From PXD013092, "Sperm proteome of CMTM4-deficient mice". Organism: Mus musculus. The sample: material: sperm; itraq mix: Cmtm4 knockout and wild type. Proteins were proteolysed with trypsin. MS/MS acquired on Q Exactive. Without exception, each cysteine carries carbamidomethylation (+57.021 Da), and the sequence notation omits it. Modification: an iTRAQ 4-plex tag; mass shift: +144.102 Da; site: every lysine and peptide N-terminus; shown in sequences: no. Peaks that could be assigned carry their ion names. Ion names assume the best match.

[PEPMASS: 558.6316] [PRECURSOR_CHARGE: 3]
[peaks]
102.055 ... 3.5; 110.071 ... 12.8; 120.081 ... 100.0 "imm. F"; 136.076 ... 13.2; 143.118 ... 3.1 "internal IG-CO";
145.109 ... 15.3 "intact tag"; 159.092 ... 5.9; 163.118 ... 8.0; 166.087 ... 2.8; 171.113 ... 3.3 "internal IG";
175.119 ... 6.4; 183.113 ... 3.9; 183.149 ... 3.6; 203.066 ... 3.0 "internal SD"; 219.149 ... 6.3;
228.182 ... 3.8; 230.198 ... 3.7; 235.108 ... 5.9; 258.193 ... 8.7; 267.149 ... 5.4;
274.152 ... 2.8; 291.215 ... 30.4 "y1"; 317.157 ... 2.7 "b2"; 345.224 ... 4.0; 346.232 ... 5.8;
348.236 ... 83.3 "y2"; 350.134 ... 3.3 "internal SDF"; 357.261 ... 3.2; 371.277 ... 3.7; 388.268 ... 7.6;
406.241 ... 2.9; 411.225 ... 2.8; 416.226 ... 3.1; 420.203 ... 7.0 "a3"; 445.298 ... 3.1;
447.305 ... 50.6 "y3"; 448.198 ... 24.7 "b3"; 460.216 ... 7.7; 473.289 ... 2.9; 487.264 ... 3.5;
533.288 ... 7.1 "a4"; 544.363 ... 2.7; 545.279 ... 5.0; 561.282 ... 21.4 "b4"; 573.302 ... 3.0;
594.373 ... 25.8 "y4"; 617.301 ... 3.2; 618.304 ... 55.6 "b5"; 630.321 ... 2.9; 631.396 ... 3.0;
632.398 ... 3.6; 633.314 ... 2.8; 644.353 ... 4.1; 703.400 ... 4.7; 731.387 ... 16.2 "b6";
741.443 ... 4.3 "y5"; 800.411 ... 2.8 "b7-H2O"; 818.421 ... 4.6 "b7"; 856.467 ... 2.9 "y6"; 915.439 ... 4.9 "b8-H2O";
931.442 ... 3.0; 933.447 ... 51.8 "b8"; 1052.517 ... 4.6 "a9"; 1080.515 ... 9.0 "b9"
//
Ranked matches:
1) N(+0.98)GMIGLSDFFVGK 0.98
Chemical formula: C71[13C]6H120N16[15N]2O21S
Precursor mass error: -0.5 ppm
Source protein: Ropporin-1-like protein (Ropn1l, Q9EQ00)
Position in protein: 203-215
Protein's organism: Mus musculus
Precursor neutral mass: 1672.873 Da
Residues the ladder does not order: N1-G2